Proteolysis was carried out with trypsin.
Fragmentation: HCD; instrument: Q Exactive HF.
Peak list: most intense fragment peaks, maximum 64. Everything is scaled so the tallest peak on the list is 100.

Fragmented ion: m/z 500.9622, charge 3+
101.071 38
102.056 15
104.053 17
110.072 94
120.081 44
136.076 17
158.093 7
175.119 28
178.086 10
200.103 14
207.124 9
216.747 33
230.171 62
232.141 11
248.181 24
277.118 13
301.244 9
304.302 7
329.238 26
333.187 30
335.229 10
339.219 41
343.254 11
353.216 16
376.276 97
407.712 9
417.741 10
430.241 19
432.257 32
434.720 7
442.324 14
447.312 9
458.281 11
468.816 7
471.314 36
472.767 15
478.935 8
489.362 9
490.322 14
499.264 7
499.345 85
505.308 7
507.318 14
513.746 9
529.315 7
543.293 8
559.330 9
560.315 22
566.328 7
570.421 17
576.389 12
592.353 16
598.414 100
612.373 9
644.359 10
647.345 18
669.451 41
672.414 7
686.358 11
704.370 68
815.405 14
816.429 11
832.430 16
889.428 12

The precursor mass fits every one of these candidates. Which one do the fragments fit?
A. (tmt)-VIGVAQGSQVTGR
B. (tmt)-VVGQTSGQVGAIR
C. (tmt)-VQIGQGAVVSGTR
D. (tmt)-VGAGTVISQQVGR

A
The number of matched b and y ions is 13 for A, 2 for B, 3 for C and 3 for D.

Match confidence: confident
Peak labels: immonium Q at 101.07, y1-NH3 at 158.09, y1 at 175.12, intact tag at 230.17, y2 at 232.14, a1 at 301.24, b1 at 329.24, y3 at 333.19, y8-H2O²⁺ at 407.71, y4 at 432.26, b2 at 442.32, b3 at 499.35, y5-NH3 at 543.29, y5 at 560.32, a4 at 570.42, b4 at 598.41, y6 at 647.35, b5 at 669.45, y7-H2O at 686.36, y7 at 704.37, y8-NH3 at 815.41, y8 at 832.43